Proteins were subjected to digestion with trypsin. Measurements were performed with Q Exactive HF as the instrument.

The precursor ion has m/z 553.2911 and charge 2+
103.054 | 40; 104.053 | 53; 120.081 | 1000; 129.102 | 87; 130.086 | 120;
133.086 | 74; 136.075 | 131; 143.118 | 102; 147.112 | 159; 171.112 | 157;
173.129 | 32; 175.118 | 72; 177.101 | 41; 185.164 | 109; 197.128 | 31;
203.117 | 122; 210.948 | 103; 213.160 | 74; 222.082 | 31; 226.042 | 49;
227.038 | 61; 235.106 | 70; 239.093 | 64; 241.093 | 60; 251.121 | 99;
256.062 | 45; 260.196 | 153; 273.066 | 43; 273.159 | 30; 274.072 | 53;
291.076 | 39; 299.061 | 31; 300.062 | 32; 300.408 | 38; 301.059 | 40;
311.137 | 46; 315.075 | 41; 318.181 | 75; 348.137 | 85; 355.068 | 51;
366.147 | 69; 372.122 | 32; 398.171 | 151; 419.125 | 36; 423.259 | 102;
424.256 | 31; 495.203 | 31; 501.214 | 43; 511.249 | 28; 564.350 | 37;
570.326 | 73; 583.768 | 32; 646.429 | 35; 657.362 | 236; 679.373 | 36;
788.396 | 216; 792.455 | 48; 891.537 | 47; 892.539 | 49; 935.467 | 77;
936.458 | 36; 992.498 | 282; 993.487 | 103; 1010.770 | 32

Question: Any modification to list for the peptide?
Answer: No reportable modification.

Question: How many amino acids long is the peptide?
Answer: Length: 9 residues.

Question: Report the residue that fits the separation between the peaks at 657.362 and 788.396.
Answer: gap=131.034; residue=methionine (M); residue mass=131.040

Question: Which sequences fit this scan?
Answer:
1. LGFMSFYIK: secure

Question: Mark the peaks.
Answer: immonium F = 120.08, y8 = 992.50, y5 = 657.36, y6 = 788.40, y1 = 147.11, b2 = 171.11, y2 = 260.20, int SFY = 398.17, immonium Y = 136.08, y1-17 = 130.09, a2 = 143.12, y3 = 423.26, y1-18 = 129.10, int FMS-18 = 348.14, y7 = 935.47, b3 = 318.18, y4 = 570.33, int SF = 235.11, int FMS = 366.15, immonium M = 104.05, int FY = 311.14